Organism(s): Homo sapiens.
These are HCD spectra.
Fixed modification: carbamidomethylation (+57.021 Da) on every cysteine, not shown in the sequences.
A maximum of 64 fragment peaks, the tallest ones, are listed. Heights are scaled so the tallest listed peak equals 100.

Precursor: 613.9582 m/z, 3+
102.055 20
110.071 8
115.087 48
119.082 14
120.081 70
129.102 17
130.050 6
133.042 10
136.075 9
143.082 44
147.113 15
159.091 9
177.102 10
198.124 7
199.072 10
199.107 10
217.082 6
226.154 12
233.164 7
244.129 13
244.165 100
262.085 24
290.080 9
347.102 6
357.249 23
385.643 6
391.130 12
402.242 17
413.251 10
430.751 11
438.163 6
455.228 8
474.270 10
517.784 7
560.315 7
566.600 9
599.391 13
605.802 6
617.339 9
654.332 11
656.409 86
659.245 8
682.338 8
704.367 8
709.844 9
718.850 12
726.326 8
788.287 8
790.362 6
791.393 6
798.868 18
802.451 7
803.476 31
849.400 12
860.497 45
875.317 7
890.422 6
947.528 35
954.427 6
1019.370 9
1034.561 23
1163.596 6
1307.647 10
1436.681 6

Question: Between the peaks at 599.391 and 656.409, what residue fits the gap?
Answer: The distance between the peaks is 57.018, which fits the residue mass of glycine (G), 57.021.

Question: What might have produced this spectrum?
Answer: {"AATCEGSESSGFGKLPKN": 0.99}

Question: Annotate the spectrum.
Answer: 102.055 immonium E, 115.087 a2, 120.081 immonium F, 133.042 immonium C(cam), 143.082 b2, 199.072 internal SE-H2O, 217.082 internal SE, 226.154 internal PK, 244.129 b3, 262.085 internal TC, 290.080 internal CE, 347.102 internal CEG, 391.130 internal TCE, 402.242 y7++, 430.751 y8++, 474.270 y9++, 517.784 y10++, 566.600 y16+++, 599.391 y5, 654.332 y13++, 656.409 y6, 659.245 b7-H2O, 709.844 y14-H2O++, 718.850 y14++, 788.287 b8-H2O, 790.362 b16++, 798.868 y15++, 803.476 y7, 849.400 y16++, 860.497 y8, 875.317 b9-H2O, 947.528 y9, 1019.370 b11-H2O, 1034.561 y10, 1163.596 y11, 1307.647 y13, 1436.681 y14